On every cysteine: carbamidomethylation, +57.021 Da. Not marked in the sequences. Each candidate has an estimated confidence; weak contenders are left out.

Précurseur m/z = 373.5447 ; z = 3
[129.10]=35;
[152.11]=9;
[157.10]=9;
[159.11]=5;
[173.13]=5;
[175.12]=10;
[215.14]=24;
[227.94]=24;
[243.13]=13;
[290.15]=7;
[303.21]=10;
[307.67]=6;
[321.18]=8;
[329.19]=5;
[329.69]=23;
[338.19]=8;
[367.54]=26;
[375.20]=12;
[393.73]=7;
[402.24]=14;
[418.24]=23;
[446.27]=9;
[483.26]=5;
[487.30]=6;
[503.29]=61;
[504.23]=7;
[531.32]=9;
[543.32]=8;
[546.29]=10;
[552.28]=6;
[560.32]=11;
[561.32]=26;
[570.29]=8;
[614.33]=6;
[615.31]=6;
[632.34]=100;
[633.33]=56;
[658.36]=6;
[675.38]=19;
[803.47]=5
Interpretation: ESVKGSLDRK, probability 99%
Elemental formula: C46H83N15O17 | Theoretical neutral mass: 1117.6091 Da | Cleavages seen: 5 of 9 | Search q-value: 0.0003 | Precursor neutral mass: 1117.612 Da | Residues whose order the peaks leave open: E1-V3, G5-S6, R9-K10
Explained peaks: 303.21 y(2), 152.11 y(2)++, 418.24 y(3), 531.32 y(4), 675.38 y(6), 338.19 y(6)++, 803.47 y(7), 402.24 y(7)++, 129.10 y(1)-H2O, 329.19 y(6)-H2O++, 393.73 y(7)-NH3++, 483.26 b(5)-H2O, 570.29 b(6)-H2O, 367.54 prec-H2O+++

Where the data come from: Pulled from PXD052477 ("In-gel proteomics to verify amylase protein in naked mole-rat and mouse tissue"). The study covers Mus musculus and Heterocephalus glaber. Sample conditions: extract: in-gel tryptic digest. The protein sample was treated with trypsin for digestion. Spectra from Orbitrap Exploris 480, fragmentation method HCD.